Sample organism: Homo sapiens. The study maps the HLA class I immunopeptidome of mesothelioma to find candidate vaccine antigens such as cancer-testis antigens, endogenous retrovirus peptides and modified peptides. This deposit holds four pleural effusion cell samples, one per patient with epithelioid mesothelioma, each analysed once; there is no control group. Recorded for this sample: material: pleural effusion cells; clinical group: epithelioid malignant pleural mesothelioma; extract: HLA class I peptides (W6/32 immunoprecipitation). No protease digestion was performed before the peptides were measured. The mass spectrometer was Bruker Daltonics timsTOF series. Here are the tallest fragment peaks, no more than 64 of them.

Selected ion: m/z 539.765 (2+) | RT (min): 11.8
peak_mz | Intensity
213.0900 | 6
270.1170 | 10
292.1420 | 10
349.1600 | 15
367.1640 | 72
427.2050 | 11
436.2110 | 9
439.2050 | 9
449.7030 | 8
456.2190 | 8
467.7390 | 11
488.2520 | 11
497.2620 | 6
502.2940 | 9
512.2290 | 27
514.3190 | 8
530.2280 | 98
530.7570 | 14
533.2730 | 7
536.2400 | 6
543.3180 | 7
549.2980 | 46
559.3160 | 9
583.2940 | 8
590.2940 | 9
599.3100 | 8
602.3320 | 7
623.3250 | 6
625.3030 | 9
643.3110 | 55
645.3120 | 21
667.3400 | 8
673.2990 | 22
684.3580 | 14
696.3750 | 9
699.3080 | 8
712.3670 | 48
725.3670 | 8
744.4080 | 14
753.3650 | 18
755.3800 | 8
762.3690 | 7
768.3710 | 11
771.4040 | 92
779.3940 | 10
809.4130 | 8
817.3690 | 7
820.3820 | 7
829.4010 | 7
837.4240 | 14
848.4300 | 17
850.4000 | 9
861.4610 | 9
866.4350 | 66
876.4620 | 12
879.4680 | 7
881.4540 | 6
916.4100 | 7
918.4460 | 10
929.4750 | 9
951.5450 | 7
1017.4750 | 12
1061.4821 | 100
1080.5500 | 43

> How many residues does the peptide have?
Peptide length = 10 residues.

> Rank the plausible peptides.
SGYKIYPGHG (prob. 0.99)

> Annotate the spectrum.
- 213.0900: y2
- 270.1170: y3
- 367.1640: y4
- 530.2280: y5
- 643.3110: y6
- 771.4040: y7
- 467.7390: y8++
- 436.2110: b4
- 549.2980: b5
- 712.3670: b6
- 809.4130: b7
- 866.4350: b8
- 349.1600: y4-H2O
- 848.4300: b8-H2O
- 684.3580: a6
- 530.7570: prec-H2O++
- 292.1420: internal PGH
- 502.2940: internal KIYP

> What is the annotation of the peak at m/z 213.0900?
m/z 213.0900 is assigned as y2, that is, the last 2 residues (HG), charge 1+.

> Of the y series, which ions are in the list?
y2, y3, y4, y5, y6, y7 and y8.

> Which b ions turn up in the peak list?
b4, b5, b6, b7 and b8.

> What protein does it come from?
Large ribosomal subunit protein eL24 (RPL24, P83731), residues 9 to 18.